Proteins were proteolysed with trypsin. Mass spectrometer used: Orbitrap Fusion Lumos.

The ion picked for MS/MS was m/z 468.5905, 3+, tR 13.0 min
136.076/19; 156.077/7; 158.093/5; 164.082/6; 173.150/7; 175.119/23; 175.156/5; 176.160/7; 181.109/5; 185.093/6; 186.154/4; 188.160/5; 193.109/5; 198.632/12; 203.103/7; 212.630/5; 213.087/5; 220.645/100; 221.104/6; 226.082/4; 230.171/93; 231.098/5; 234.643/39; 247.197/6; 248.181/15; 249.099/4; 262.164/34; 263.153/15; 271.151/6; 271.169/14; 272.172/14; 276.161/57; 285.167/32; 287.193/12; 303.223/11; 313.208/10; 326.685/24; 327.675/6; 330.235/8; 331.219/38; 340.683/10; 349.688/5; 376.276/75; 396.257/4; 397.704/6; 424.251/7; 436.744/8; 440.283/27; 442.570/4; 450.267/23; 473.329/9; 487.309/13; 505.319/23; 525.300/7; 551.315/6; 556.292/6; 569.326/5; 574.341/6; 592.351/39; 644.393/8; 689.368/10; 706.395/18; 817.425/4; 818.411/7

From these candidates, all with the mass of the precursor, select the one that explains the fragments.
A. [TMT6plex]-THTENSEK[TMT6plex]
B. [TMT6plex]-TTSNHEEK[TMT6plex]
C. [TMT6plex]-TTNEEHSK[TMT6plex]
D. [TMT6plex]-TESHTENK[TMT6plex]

[TMT6plex]-THTENSEK[TMT6plex], labeled A. Matching b and y ions: 9 for A, 3 for B, 2 for C and 2 for D.

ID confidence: firm, 99%
What each peak is: 203.103: internal-TE-CO; 213.087: internal-TE-H2O; 230.171: cleaved tag; 231.098: internal-TE; 234.643: b2^2; 276.161: b3-H2O^2; 285.167: b3^2; 303.223: a1; 331.219: b1; 340.683: b4-H2O^2; 349.688: b4^2; 376.276: y1; 397.704: b5-H2O^2; 440.283: a2; 450.267: b2-H2O; 487.309: y2-H2O; 505.319: y2; 551.315: b3-H2O; 569.326: b3; 574.341: y3-H2O; 592.351: y3; 689.368: y4-NH3; 706.395: y4; 817.425: y5-H2O; 818.411: y5-NH3